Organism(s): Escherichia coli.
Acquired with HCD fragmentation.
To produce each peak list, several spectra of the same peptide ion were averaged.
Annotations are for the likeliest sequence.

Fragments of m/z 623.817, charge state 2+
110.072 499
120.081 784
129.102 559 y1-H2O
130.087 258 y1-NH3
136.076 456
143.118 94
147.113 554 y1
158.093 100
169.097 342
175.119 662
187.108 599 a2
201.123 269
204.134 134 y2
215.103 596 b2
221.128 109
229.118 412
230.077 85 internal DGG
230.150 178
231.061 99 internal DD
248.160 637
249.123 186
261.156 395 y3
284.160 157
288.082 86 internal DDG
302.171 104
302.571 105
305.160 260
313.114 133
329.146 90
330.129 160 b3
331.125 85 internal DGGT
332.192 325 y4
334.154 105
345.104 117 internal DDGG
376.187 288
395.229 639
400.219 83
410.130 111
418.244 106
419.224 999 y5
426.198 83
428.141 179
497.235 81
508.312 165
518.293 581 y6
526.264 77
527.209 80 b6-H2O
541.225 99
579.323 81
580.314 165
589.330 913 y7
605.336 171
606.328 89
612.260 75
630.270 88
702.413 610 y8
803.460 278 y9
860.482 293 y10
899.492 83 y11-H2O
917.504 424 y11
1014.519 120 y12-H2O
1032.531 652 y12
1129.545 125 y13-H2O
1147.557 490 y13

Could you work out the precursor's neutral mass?
Take the m/z, subtract 1.00728, multiply what remains by 2, and you get 1245.619 Da.

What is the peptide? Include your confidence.
VDDGGTLAVSAGGK
Reliability: confident

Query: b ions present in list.
b2 and b3.

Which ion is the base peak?
m/z 419.224, ion y5, the last 5 residues (SAGGK), charge 1+.

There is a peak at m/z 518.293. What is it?
Peak at m/z 518.293, assigned y6: the last 6 residues (VSAGGK), charge 1+.